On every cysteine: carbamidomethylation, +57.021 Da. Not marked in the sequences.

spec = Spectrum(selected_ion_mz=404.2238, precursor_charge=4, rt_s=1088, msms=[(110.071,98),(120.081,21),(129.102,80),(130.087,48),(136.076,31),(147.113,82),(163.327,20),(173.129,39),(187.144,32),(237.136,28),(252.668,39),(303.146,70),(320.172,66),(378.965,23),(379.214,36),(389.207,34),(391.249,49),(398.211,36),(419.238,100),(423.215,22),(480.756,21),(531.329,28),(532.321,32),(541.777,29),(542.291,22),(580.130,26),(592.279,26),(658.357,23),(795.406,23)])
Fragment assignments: 110.071 imm. H | 129.102 y1-H2O | 130.087 y1-NH3 | 136.076 imm. Y | 147.113 y1 | 237.136 internal VH | 303.146 b2-NH3 | 320.172 b2 | 389.207 y7-H2O^2 | 391.249 a3 | 398.211 y7^2 | 419.238 b3 | 532.321 b4 | 541.777 y10^2 | 658.357 y6 | 795.406 y7
Possible sequences:
  YRVLSTVHTHSSVK | very likely, 90%
Modified residues: none
Theoretical neutral mass: 1612.8685 Da
Share of listed intensity explained: 70%
Bond coverage: 6 of 13
Source protein: Aminoacyl tRNA synthase complex-interacting multifunctional protein 2 (Aimp2, Q8R010)
Position in protein: 146-159
Organism: Mus musculus
Residues whose order the peaks leave open: Y1-R2, S5-V7, T9-V13

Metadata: Species in the dataset: Homo sapiens and Mus musculus. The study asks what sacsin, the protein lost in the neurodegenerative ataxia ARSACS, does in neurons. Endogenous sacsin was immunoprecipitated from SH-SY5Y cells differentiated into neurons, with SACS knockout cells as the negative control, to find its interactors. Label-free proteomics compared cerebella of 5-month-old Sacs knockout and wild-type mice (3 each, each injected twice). Sample conditions: strain: C57BL/6; material: cerebellum; genotype: wild type; extract: whole tissue lysate (8 M urea); method: Orbitrap Exploris 480. Proteolytic enzyme: trypsin. Dissociation method: HCD.